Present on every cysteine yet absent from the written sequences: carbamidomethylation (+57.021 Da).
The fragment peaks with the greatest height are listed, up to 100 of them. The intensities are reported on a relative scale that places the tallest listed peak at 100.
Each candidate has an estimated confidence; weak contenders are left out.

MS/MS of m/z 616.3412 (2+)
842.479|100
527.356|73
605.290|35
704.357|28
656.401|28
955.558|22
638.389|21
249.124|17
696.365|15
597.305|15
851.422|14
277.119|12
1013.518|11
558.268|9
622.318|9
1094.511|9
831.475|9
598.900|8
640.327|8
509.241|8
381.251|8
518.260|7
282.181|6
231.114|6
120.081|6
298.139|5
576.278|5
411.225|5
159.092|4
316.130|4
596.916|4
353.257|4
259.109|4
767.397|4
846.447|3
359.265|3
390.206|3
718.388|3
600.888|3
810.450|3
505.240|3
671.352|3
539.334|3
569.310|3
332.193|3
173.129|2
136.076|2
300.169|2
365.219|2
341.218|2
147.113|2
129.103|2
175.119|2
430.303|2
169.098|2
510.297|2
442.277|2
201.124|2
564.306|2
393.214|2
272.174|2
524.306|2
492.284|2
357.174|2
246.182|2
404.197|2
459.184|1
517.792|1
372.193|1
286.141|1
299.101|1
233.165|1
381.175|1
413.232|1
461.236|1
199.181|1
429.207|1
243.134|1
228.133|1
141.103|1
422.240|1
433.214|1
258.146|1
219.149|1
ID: EFIWEPALVK, very strong
Elemental formula: C61H90N12O15
Monoisotopic mass: 1230.6649 Da
Backbone bonds with an ion: 8 of 9
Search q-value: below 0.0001
Precursor neutral mass: 1230.668 Da
Residues the ladder does not order: E1-F2
Marked peaks: y1 = 147.113, y2 = 246.182, y3 = 359.265, y4 = 430.303, y5 = 527.356, y6 = 656.401, y7 = 842.479, y8 = 955.558, b2 = 277.119, b3 = 390.206, b4 = 576.278, y1-H2O = 129.103, y6-H2O = 638.389, y7-NH3^2+ = 413.232, b2-H2O = 259.109, b3-H2O = 372.193, b4-H2O = 558.268, a2 = 249.124, internal-PA-CO = 141.103, internal-PA = 169.098, internal-IW-CO = 272.174, internal-PAL = 282.181, internal-EPA = 298.139, internal-IW = 300.169, internal-WE = 316.130, internal-PALV = 381.251, internal-EPAL = 411.225, immonium F = 120.081, immonium W = 159.092
Another precursor seems to contribute: QTPAELLGDAFVSGEGQK (3+), giving y3 = 332.193, y4 = 461.236, y5 = 518.260, y6 = 605.290, b6 = 640.327, y7 = 704.357, y8 = 851.422, y11 = 1094.511

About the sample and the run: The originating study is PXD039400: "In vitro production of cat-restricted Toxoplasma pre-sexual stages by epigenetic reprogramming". The study covers Homo sapiens and Toxoplasma gondii RH. The protease used was trypsin. MS/MS acquired on Q Exactive HF.